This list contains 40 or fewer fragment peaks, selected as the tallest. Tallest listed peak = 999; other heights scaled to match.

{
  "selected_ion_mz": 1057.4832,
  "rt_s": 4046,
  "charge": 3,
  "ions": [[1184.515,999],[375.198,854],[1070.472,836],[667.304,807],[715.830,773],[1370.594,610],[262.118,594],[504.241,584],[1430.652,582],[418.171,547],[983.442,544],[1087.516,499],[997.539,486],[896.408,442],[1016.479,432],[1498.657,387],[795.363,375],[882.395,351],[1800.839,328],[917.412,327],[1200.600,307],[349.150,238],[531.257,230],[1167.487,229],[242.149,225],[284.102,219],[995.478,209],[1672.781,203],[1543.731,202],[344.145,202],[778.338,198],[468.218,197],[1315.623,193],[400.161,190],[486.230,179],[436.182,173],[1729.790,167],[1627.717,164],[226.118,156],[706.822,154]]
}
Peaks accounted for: 1184.515 [y11], 375.198 [y4], 1070.472 [y10], 667.304 [y6], 715.830 [b14(2+)], 1370.594 [y12], 262.118 [b2], 504.241 [y5], 1430.652 [b14], 418.171 [b4-H2O], 983.442 [y9], 1087.516 [b11], 896.408 [y8], 1016.479 [b10], 1498.657 [y14], 795.363 [y7], 1800.839 [b18], 917.412 [b9], 1200.600 [b12], 349.150 [b3], 531.257 [b5-H2O], 1167.487 [y11-NH3], 1672.781 [b16], 1543.731 [b15], 344.145 [IDD internal], 778.338 [y7-NH3], 1315.623 [b13], 486.230 [y5-H2O], 436.182 [b4], 1729.790 [b17], 706.822 [b14-H2O(2+)]
Best hit: [Carbamidomethyl]-FGSSISGSHVAIDDIEGAWNSSTQYEGGNK
Est. probability: 0.30

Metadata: Sample: Escherichia coli. Proteolysis was carried out with trypsin. Acquisition details: instrument Q Exactive, fragmentation HCD.